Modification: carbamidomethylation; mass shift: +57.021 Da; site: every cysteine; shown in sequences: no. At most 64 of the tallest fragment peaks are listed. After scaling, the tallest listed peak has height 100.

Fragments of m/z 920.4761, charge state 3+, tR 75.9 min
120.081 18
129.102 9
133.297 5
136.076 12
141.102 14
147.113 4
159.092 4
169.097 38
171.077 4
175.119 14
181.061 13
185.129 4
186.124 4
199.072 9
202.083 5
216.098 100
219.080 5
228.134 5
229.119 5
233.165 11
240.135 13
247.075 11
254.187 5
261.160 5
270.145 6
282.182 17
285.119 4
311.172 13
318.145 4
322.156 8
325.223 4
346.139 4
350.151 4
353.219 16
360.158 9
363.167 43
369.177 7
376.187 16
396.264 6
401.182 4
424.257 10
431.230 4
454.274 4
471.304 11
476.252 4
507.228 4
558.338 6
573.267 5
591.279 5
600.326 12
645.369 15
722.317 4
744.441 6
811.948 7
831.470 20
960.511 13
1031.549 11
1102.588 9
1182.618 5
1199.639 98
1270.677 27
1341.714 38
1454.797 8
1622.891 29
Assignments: 120.081: immonium F | 141.102: internal-PA-CO | 169.097: internal-PA | 175.119: y1 | 185.129: internal-AI | 199.072: b2-NH3 | 202.083: internal-NS | 216.098: b2 | 219.080: internal-DM-CO | 228.134: internal-LN | 229.119: internal-ID | 233.165: internal-FI-CO | 240.135: internal-AAP | 247.075: internal-DM | 261.160: internal-FI | 270.145: internal-TPA | 282.182: internal-PAI | 311.172: internal-AAPA | 346.139: b3-NH3 | 353.219: internal-PAIA | 360.158: internal-IDM | 363.167: b3 | 369.177: internal-PAAE | 376.187: internal-FID | 424.257: internal-PAIAA | 454.274: y4-NH3 | 471.304: y4 | 476.252: b4 | 507.228: internal-FIDM | 558.338: y5 | 573.267: b5-H2O | 591.279: b5 | 600.326: y12^2 | 645.369: y6 | 722.317: b6 | 744.441: y7 | 811.948: y17^2 | 831.470: y8 | 960.511: y9 | 1031.549: y10 | 1102.588: y11 | 1182.618: y12-NH3 | 1199.639: y12 | 1270.677: y13 | 1341.714: y14 | 1454.797: y15 | 1622.891: y17
Peptide: SQFIDMLNSTPAIAAPAAESVSSPAKR - 99%
PTMs: none
Bonds covered: 19 of 26
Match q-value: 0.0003
Organism: Treponema denticola
Observed mass: 2758.406 Da
Order not fixed by the main ion series: S1-Q2, L7-T10, P11-A12, P24-K26

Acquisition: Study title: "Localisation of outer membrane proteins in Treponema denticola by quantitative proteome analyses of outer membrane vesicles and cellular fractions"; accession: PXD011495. The sample was taken from Treponema denticola ATCC 35405. Recorded for this sample: strain: ATCC 35405. Proteins were digested with trypsin. MS/MS on Q Exactive, fragmentation by HCD.